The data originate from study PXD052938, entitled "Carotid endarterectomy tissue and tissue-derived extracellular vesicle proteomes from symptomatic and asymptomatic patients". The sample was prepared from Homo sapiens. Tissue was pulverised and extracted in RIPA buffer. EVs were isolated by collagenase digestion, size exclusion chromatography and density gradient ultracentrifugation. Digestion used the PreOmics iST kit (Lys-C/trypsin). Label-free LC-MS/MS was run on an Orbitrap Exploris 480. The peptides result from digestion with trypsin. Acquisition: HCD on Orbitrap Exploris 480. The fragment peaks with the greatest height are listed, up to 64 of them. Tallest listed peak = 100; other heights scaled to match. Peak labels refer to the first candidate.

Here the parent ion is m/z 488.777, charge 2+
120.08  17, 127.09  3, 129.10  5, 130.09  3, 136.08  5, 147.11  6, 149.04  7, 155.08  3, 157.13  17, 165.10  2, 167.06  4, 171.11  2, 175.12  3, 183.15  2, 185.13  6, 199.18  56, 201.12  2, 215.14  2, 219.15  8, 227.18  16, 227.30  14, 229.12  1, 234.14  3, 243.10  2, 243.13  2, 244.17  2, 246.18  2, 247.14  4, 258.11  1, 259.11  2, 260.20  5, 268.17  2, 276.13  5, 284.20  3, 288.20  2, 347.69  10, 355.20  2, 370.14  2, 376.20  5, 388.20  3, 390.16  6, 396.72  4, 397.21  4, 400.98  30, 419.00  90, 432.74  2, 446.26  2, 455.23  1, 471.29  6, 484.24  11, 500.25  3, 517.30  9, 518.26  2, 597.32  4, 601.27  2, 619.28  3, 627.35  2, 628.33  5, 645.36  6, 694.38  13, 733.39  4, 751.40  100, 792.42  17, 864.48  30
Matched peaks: 120.08 [immonium F], 129.10 [y1-H2O], 130.09 [y1-NH3], 147.11 [y1], 157.13 [a2], 185.13 [b2], 260.20 [y2], 388.20 [y7-NH3(2+)], 396.72 [y7(2+)], 446.26 [y4], 517.30 [y5], 627.35 [y6-H2O], 628.33 [y6-NH3], 645.36 [y6], 792.42 [y7]
Candidate: ALFQAGELK - 0.95
PTMs: none | Molecular formula: C45H73N11O13 | Bond coverage: 6 of 8 | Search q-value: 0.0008 | Organism: Homo sapiens | Measured neutral mass: 975.539 Da | Specificity: one end was not made by the enzyme